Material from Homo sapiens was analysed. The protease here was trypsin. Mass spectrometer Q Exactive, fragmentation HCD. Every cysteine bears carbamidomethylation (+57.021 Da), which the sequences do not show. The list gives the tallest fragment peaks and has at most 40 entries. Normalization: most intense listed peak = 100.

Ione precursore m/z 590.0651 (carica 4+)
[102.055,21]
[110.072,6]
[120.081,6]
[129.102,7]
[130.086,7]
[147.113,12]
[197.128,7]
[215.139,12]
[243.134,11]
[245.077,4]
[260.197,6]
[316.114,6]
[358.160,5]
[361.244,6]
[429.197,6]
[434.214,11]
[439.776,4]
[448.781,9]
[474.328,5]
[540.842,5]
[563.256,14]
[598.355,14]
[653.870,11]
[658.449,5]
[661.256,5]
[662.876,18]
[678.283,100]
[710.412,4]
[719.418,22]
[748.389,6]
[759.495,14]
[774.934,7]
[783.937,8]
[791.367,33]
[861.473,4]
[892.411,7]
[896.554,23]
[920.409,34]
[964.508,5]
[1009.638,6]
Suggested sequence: RYNEDLELEDAIHTAILTLK, confident, 99%
Monoisotopic mass: 2356.2274 Da | Precursor error: +1.6 ppm | Bond coverage: 16 of 19 | From protein: Proteasome subunit alpha type-2 (PSMA2, P25787) | Residues: 177-196 | Species: Homo sapiens | Observed mass: 2356.231 Da
Marked peaks: {"b5": 678.283, "b7": 920.409, "b6": 791.367, "y8": 896.554, "y13²⁺": 719.418, "E immonium": 102.055, "y12²⁺": 662.876, "y7": 759.495, "b4": 563.256, "y11²⁺": 598.355, "y1": 147.113, "int LT": 215.139, "b3": 434.214, "y12-H2O²⁺": 653.870, "int LE": 243.134, "y8²⁺": 448.781, "y14²⁺": 783.937, "y14-H2O²⁺": 774.934, "y1-H2O": 129.102, "int LT-H2O": 197.128, "y1-NH3": 130.086, "a7": 892.411, "y9": 1009.638, "y2": 260.197, "int LEDA": 429.197, "H immonium": 110.072, "y3": 361.244, "int EDA": 316.114, "y6": 658.449, "y10²⁺": 540.842, "y4": 474.328, "int EDL": 358.160, "b5-NH3": 661.256, "y8-H2O²⁺": 439.776, "int ED": 245.077, "y13-H2O²⁺": 710.412}